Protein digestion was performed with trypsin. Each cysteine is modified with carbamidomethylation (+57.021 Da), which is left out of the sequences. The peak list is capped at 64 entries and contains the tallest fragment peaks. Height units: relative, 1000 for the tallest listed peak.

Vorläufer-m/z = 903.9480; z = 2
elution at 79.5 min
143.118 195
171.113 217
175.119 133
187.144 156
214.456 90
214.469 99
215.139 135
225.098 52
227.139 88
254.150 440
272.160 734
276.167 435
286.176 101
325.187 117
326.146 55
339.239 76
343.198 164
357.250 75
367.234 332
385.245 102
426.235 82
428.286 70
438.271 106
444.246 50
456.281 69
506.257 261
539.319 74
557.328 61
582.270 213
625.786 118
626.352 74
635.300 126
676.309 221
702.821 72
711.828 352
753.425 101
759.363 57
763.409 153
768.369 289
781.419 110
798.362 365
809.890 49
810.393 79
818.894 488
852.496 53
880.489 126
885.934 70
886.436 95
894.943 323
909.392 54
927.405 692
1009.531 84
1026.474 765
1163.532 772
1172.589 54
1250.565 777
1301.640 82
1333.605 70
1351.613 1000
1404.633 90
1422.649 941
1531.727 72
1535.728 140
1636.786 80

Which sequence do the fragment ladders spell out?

A neutral mass of 1805.881 Da follows from the precursor at m/z 903.9480 with charge 2+.

Series: y; read from: C-terminus; start: water plus a proton (19.018):
y1 175.119: +156.101 = R
y2 276.167: +101.048 = T
y4 506.257: +230.090 = a gap, perhaps E + T, or M + V
y5 635.300: +129.043 = E
y6 798.362: +163.062 = Y
y7 927.405: +129.043 = E
y8 1026.474: +99.069 = V
y9 1163.532: +137.058 = H
y10 1250.565: +87.033 = S
y11 1351.613: +101.048 = T
y12 1422.649: +71.036 = A
y13 1535.728: +113.079 = L/I
y14 1636.786: +101.058 = T
Last y -> MH+ (whole peptide): 170.10 = a gap, perhaps A + V, or G + L/I

b ions, from the N-terminus, starting at a proton (1.007):
b2 171.113: +170.106 = a gap, perhaps A + V, or G + L/I
b3 272.160: +101.047 = T
b4 385.245: +113.085 = L/I
b5 456.281: +71.036 = A
b6 557.328: +101.047 = T
b8 781.419: +224.091 = a gap, perhaps H + S
b9 880.489: +99.070 = V
b10 1009.531: +129.042 = E
b11 1172.589: +163.058 = Y
b12 1301.640: +129.051 = E
b14 1531.727: +230.087 = a gap, perhaps E + T
MH+ - H2O - last b ion: 257.15 = a gap, perhaps E + K, or R + T

Putting the steps together: [170.106 Da]TLATSHVEYE[230.087 Da]TR. This is not a full sequence. Leu and Ile weigh the same, so both are written L.

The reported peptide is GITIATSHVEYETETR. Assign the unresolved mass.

The gap of 170.106 is GI, calculated 170.106.
The gap of 230.087 is TE, calculated 230.090.
Calculated mass 1805.880 Da; observed 1805.881 Da.

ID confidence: 0.99
Peak assignments: 175.119 -> y_1, 276.167 -> y_2, 506.257 -> y_4, 635.300 -> y_5, 798.362 -> y_6, 927.405 -> y_7, 1026.474 -> y_8, 1163.532 -> y_9, 582.270 -> y_9++, 1250.565 -> y_10, 625.786 -> y_10++, 1351.613 -> y_11, 676.309 -> y_11++, 1422.649 -> y_12, 711.828 -> y_12++, 1535.728 -> y_13, 768.369 -> y_13++, 1636.786 -> y_14, 818.894 -> y_14++, 171.113 -> b_2, 272.160 -> b_3, 385.245 -> b_4, 456.281 -> b_5, 557.328 -> b_6, 781.419 -> b_8, 880.489 -> b_9, 1009.531 -> b_10, 1172.589 -> b_11, 1301.640 -> b_12, 1531.727 -> b_14, 909.392 -> y_7-H2O, 1333.605 -> y_11-H2O, 1404.633 -> y_12-H2O, 702.821 -> y_12-H2O++, 759.363 -> y_13-H2O++, 809.890 -> y_14-H2O++, 254.150 -> b_3-H2O, 367.234 -> b_4-H2O, 438.271 -> b_5-H2O, 539.319 -> b_6-H2O, 626.352 -> b_7-H2O, 763.409 -> b_8-H2O, 143.118 -> a_2, 357.250 -> a_4, 428.286 -> a_5, 753.425 -> a_8, 852.496 -> a_9, 894.943 -> precursor-H2O++, 187.144 -> int. IT-CO, 215.139 -> int. IT, 225.098 -> int. SH, 286.176 -> int. TIA, 326.146 -> int. TSH, 810.393 -> y_14-H2O++ 13C